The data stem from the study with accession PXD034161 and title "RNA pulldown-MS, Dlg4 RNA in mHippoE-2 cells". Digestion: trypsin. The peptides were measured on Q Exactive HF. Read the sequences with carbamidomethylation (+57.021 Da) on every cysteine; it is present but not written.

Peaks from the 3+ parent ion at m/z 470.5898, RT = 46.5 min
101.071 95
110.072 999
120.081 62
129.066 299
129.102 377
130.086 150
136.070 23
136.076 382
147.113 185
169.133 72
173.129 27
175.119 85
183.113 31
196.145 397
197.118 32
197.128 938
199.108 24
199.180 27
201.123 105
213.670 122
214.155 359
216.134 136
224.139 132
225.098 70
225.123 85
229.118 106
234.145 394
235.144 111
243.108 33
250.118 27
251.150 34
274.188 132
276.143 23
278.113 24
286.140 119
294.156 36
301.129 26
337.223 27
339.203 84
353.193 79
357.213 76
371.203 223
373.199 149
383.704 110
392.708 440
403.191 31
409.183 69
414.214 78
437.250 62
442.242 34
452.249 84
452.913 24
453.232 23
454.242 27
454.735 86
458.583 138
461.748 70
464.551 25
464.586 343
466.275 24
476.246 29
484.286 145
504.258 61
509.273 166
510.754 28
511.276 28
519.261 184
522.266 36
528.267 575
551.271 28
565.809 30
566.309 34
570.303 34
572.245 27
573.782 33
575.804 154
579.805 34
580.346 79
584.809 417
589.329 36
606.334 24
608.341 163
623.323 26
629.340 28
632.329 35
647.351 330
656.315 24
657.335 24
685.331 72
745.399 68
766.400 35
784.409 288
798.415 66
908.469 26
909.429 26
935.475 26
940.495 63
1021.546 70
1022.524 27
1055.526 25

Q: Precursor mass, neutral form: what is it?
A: In daltons, 1408.748, from (m/z − 1.00728) × 3.

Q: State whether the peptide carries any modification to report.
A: No, none to report.

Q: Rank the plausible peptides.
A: QILDGVHYLHSK, probability 99%

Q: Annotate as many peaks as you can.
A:
y1: 147.113
y2: 234.145
y3: 371.203
y4: 484.286
y5: 647.351
y6: 784.409
y6++: 392.708
y7++: 442.242
y8: 940.495
y9: 1055.526
y9++: 528.267
y10++: 584.809
b11++: 632.329
y1-H2O: 129.102
y1-NH3: 130.086
y2-H2O: 216.134
y3-H2O: 353.193
y4-H2O: 466.275
y5-H2O: 629.340
y6-H2O: 766.400
y6-H2O++: 383.704
y8-H2O++: 461.748
y9-H2O++: 519.261
y10-H2O++: 575.804
b2-H2O: 224.139
b2-NH3: 225.123
b3-H2O: 337.223
b4-H2O: 452.249
b4-NH3: 453.232
b5-H2O: 509.273
b6-H2O: 608.341
b7-H2O: 745.399
b7-H2O++: 373.199
b8-H2O: 908.469
b8-H2O++: 454.735
b9-H2O: 1021.546
b9-NH3: 1022.524
b9-H2O++: 511.276
b10-H2O++: 579.805
b11-H2O++: 623.323
a1: 101.071
a2: 214.155
prec-H2O+++: 464.586
int(LD-CO): 201.123
int(HS): 225.098
int(LD): 229.118
int(LH): 251.150
int(LDG): 286.140
int(GVH): 294.156
int(HY): 301.129
int(DGVH): 409.183
int(HYL): 414.214
int(HYLH): 551.271
imm(H): 110.072
imm(Y): 136.076

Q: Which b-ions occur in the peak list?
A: b11.